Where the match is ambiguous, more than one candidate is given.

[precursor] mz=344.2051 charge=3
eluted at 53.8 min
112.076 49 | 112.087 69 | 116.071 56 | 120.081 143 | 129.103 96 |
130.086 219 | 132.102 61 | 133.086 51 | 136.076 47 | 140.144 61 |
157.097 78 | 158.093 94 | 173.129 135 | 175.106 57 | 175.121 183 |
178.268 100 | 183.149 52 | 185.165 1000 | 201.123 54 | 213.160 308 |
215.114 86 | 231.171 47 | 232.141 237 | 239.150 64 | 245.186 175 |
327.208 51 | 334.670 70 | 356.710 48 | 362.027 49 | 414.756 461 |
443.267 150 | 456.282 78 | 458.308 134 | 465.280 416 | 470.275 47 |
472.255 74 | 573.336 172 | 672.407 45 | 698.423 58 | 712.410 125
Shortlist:
- TTVRDLIGR - very high, 99%
Monoisotopic mass: 1029.5931 Da; Share of listed intensity explained: 39%; Bond coverage: 6 of 8; Species: Homo sapiens; Neutral mass: 1029.593 Da
Fragment matches:
  112.087 immonium R-NH3
  158.093 y1-NH3
  175.106 a2
  175.121 y1
  215.114 y2-NH3
  232.141 y2
  356.710 y6-NH3^2
  414.756 y7^2
  458.308 y4
  465.280 y8^2
  472.255 int. TVRD
  573.336 y5
  712.410 y6-NH3

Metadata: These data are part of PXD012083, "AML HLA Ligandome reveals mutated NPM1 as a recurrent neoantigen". The sample was obtained from Homo sapiens. The peptides went into the measurement without being digested by a protease. Tandem mass spectra were obtained by HCD.